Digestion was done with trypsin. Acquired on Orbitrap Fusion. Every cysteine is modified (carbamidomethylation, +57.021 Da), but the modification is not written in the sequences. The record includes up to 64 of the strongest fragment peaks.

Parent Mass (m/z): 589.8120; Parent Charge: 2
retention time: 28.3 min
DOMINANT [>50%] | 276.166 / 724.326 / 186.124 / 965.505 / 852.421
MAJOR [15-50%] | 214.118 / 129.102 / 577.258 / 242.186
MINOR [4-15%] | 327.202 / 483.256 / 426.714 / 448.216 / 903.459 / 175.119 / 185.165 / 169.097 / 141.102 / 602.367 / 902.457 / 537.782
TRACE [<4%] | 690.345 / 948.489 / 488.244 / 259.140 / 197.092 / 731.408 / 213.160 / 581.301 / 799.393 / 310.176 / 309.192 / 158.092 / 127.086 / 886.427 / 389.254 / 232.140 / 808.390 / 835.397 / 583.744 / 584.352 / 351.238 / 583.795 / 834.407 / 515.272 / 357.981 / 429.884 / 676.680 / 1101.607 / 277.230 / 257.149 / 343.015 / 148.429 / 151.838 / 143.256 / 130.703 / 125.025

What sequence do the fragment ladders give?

The precursor sits at m/z 589.8120 with charge 2+, so the neutral mass is 1177.609 Da.

y-ion ladder, read starting at the C-terminus, from H2O plus a proton (19.018):
y1 175.119: +156.101 = R
y2 276.166: +101.047 = T
y4 448.216: +172.050 = a gap consistent with D + G
y5 577.258: +129.042 = E
y6 724.326: +147.068 = F
y7 852.421: +128.095 = K
y8 965.505: +113.084 = L/I
MH+ minus the last y ion: 213.11 = a gap consistent with G + R, or N + V

The b series is read from the N-terminus and starts from a proton (1.007):
b2 214.118: +213.111 = a gap consistent with G + R, or N + V
b3 327.202: +113.084 = L/I
b5 602.367: +275.165 = a gap consistent with F + K
b6 731.408: +129.041 = E
b8 903.459: +172.051 = a gap consistent with D + G
Whole peptide (MH+, less water) minus the last b ion: 257.15 = a gap consistent with E + K, or R + T

What the steps support is <213.111>LKFE<172.051>TR; they leave the rest open. L stands for leucine or isoleucine, which have the same mass.

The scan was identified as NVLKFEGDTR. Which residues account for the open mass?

213.111: NV, 213.111 by calculation
172.051: GD, 172.048 by calculation
The whole peptide comes to 1177.609 Da, against 1177.609 measured.

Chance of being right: 0.99
Marked peaks: y1 +R = 175.119, y2 +T = 276.166, y4 +GD = 448.216, y5 +E = 577.258, y6 +F = 724.326, y7 +K = 852.421, y7++ = 426.714, y8 +L = 965.505, y8++ = 483.256, b2 +NV = 214.118, b3 +L = 327.202, b5 +KF = 602.367, b6 +E = 731.408, b8 +GD = 903.459, y1-NH3 = 158.092, y2-NH3 = 259.140, y7-H2O = 834.407, y7-NH3 = 835.397, b2-NH3 = 197.092, b3-H2O = 309.192, b3-NH3 = 310.176, b5-H2O = 584.352, b8-NH3 = 886.427, a2 = 186.124, precursor-NH3++ = 581.301, VL-CO internal = 185.165, VL internal = 213.160, LK internal = 242.186, LKF internal = 389.254